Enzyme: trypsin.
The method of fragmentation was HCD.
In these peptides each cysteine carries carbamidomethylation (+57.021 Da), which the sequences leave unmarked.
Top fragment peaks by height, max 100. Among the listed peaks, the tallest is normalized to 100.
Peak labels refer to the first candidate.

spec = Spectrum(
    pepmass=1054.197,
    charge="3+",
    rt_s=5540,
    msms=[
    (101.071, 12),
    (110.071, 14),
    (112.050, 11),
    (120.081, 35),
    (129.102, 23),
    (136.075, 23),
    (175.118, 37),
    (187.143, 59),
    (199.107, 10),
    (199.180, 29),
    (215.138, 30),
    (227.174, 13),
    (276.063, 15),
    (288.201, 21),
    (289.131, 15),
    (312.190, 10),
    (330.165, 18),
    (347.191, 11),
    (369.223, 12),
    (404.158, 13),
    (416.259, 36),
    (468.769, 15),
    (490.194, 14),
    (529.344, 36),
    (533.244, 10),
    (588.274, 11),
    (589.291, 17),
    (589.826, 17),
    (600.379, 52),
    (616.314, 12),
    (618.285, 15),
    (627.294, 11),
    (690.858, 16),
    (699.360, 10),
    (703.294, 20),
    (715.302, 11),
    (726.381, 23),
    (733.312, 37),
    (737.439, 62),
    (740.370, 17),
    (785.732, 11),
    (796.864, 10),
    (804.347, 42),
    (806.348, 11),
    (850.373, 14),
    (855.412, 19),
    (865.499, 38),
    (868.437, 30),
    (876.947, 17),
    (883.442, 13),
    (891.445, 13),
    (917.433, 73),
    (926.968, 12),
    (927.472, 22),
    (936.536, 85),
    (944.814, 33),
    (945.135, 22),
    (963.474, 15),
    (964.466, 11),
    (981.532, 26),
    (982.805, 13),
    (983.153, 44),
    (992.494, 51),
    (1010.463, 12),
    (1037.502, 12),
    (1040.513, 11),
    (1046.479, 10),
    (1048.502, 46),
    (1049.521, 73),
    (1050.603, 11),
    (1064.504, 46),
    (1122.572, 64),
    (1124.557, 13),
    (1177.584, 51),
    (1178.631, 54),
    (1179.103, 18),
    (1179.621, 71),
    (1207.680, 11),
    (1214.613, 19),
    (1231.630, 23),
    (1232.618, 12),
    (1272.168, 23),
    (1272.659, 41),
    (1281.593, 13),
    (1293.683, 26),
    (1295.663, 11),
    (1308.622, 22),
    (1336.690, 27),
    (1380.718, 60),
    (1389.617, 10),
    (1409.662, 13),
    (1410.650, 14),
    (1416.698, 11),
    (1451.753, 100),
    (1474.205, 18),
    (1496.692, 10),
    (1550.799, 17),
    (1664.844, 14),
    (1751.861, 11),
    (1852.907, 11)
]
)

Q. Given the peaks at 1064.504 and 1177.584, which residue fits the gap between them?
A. A residue mass of 113.084, that of leucine or isoleucine (L/I), matches the observed gap of 113.080.

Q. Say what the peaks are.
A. y1 (175.118), y2 (288.201), y3 (416.259), y4 (529.344), y5 (600.379), y6 (737.439), y6²⁺ (369.223), y7 (865.499), y8 (936.536), y8²⁺ (468.769), y10²⁺ (589.826), y11 (1293.683), y12 (1380.718), y12²⁺ (690.858), y13 (1451.753), y13²⁺ (726.381), y14 (1550.799), y15 (1664.844), y17 (1852.907), y17²⁺ (926.968), y18²⁺ (992.494), y20²⁺ (1122.572), y21²⁺ (1179.103), y22²⁺ (1214.613), b2 (215.138), b3 (330.165), b4 (490.194), b5 (618.285), b6 (733.312), b7 (804.347), b8 (917.433), b9 (1064.504), b10 (1177.584), b10²⁺ (589.291), b11 (1308.622), b12 (1409.662), b13 (1496.692), b15²⁺ (855.412), y19-NH3²⁺ (1040.513), b6-H2O (715.302), b9-H2O (1046.479), b14-H2O²⁺ (796.864), a2 (187.143), parent-NH3³⁺ (1048.502), DC internal (276.063), CK internal (289.131), DCK internal (404.158), Imm-Q (101.071), Imm-H (110.071), Imm-F (120.081), y17²⁺ isotope (927.472)

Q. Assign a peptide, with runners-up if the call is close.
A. TIDCKDAIFIMTSNVASDEIAQHALQLR
Conf.: very strong

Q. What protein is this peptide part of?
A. Mitochondrial disaggregase (CLPB, Q9H078), residues 483 to 510.

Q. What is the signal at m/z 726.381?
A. m/z 726.381 is due to y13²⁺, that is, the last 13 residues (ASDEIAQHALQLR), charge 2+.

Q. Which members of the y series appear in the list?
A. y1, y2, y3, y4, y5, y6, y7, y8, y10, y11, y12, y13, y14, y15, y17, y18, y20, y21 and y22.

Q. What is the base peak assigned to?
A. The peak at m/z 1451.753 is assigned to y13, which represents the last 13 residues (ASDEIAQHALQLR), charge 1+.